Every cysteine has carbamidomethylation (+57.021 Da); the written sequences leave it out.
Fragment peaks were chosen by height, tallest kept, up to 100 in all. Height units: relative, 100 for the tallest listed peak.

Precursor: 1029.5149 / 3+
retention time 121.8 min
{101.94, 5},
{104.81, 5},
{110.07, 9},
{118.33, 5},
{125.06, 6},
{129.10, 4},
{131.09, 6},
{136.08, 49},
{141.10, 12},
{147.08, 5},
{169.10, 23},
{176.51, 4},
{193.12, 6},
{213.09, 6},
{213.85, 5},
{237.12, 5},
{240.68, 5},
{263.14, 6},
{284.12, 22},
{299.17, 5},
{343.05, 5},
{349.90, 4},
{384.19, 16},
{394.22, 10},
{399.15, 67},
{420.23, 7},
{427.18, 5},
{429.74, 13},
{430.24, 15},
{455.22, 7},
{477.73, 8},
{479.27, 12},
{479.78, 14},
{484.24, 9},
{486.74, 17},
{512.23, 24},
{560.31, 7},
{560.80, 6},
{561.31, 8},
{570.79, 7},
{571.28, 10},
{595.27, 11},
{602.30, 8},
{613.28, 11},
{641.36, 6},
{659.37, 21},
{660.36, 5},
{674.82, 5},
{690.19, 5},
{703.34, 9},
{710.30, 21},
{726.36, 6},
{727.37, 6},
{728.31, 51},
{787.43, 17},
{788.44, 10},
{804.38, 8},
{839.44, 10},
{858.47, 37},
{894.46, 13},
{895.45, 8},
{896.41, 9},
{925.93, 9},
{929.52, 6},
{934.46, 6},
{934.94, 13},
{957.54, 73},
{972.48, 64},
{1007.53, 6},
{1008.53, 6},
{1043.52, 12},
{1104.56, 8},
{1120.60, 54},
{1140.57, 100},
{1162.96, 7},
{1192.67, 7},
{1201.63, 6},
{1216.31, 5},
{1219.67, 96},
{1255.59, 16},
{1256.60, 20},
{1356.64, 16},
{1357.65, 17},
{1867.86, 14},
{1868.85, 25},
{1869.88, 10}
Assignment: KGSVTSVQAVYVPADDLTDPAPATTFAHLD (secure, 99%)
Modified residues: none
Molecular formula: C137H212N34O47
Monoisotopic mass: 3085.5244 Da
Precursor error: -0.5 ppm
Bond coverage: 17 of 29
Protein: ATP synthase subunit beta, mitochondrial (ATP2, P00830)
Organism: Saccharomyces cerevisiae
Measured neutral mass: 3085.523 Da
Peptide ends: one end was not made by the enzyme
Annotated peaks: imm. H 110.07, imm. Y 136.08, b2-NH3 169.10, int. DP 213.09, int. VY 263.14, int. PAD 284.12, y3 384.19, b8++ 394.22, int. PADD 399.15, b9++ 429.74, y4 455.22, y9-H2O++ 477.73, b10++ 479.27, b10++ iso1 479.78, y9++ 486.74, int. PADDL 512.23, b6 560.31, b11++ 560.80, b11++ iso1 561.31, y11++ 570.79, y5 602.30, int. PADDLT 613.28, b7-H2O 641.36, b7 659.37, y6 703.34, y14-H2O++ 726.36, b8 787.43, y7 804.38, b9 858.47, b10 957.54, y9 972.48, y10 1043.52, b11 1120.60, y11 1140.57, b12 1219.67, y12 1255.59, y12 iso1 1256.60, y13 1356.64, y13 iso1 1357.65, y18 1867.86

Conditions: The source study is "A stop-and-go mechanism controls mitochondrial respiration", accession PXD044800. The sample is from Saccharomyces cerevisiae. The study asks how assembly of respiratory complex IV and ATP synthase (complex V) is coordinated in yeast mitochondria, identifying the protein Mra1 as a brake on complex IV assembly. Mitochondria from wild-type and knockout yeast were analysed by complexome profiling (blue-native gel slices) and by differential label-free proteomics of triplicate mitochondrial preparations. Proteolysis was carried out with trypsin. The mass spectrometer was Orbitrap Exploris 480.